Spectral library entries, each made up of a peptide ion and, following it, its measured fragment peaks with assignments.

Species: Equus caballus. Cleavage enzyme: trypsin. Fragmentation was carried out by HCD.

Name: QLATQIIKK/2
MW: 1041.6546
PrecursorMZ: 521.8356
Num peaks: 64
145.061 13
147.113 57 y1
155.081 21
158.093 19
169.134 15
173.092 14
173.128 35
175.119 45
185.165 100
187.143 26
194.625 16
196.145 46
197.129 74
199.181 13
213.159 52
214.155 45 a2
215.140 17
216.135 17
224.139 25 b2-H2O
225.123 14 b2-NH3
226.155 8
230.114 33
232.141 34
242.151 17 b2
242.186 20
244.165 48
257.198 15 y2-H2O
275.208 59 y2
283.140 20 int. ATQ-H2O
299.061 14
300.062 15
301.060 17
301.150 20 int. ATQ
301.187 32
302.060 17
308.680 81
343.199 14 int. TQI
379.197 19
388.293 24 y3
401.262 12 y7²⁺
414.234 21 b4
414.279 11
415.727 23
472.272 26
500.265 8
501.377 20 y4
507.261 8
512.830 39 p-H2O²⁺
524.283 39 b5-H2O
555.324 17
599.325 24
629.435 15 y5
637.369 42 b6-H2O
674.349 13
714.356 35
730.483 26 y6
731.381 17
750.453 14 b7-H2O
770.434 15
801.521 61 y7
813.420 40
830.449 26
872.468 24
886.507 12
Confidence in the match: high

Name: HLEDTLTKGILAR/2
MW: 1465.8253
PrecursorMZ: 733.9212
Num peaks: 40
158.092 5 y1-NH3
159.113 7
169.133 6
173.773 5
175.119 34 y1
178.134 26
185.165 7
187.145 5 int. TL-CO
199.107 5
213.087 31
215.139 7 int. TL
223.156 100 a2
227.103 16
246.154 8 y2
251.150 86 b2
359.239 5 y3
362.182 35 b3-H2O
456.209 6
495.220 9 b4
522.309 8
529.346 11 y5
534.261 19
592.311 7
616.123 6
647.349 10
665.393 8 y12²⁺
681.354 6
724.916 9 p-H2O²⁺
758.488 23 y7
770.397 6
839.462 6
871.573 10 y8
873.442 65
885.027 6
972.615 37 y9
984.482 7
1051.538 8
1087.647 36 y10
1216.692 98 y11
1329.773 35 y12
Confidence in the match: high

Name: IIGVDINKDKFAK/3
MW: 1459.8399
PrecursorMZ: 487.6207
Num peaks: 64
141.102 12
143.118 10
147.113 32 y1
154.097 7
155.082 12
155.118 6
157.097 21
158.092 7
159.092 11
159.113 8
171.112 9
173.128 8
175.119 38
187.108 6
187.144 100
199.108 7
199.180 100 a2
200.139 9 y2-H2O
201.123 31 y2-NH3
209.092 8
215.139 32
218.150 22 y2
226.118 16
226.155 6
227.175 11 b2
229.118 6
243.144 8
249.159 7
272.124 38 int. GVD
272.173 8
357.213 6
358.171 6 int. NKD
365.218 18 y3
385.208 11 int. IGVD
390.208 6
416.261 7
461.247 22
462.242 7
482.284 9 y8²⁺
484.239 6
493.316 18 y4
531.290 7 y9-NH3²⁺
539.799 18 y9²⁺
590.331 8 y5-H2O
608.342 16 y5
615.320 7
617.843 35 y11²⁺
633.335 6
647.325 41
674.382 10 y12²⁺
674.884 10 y12²⁺+i
704.370 11
736.435 11 y6
742.380 7
743.398 9
760.410 40
833.454 7 y7-NH3
843.441 8
850.481 31 y7
861.452 7
932.483 7
963.562 9 y8
1078.587 19 y9
1088.570 7
Confidence in the match: high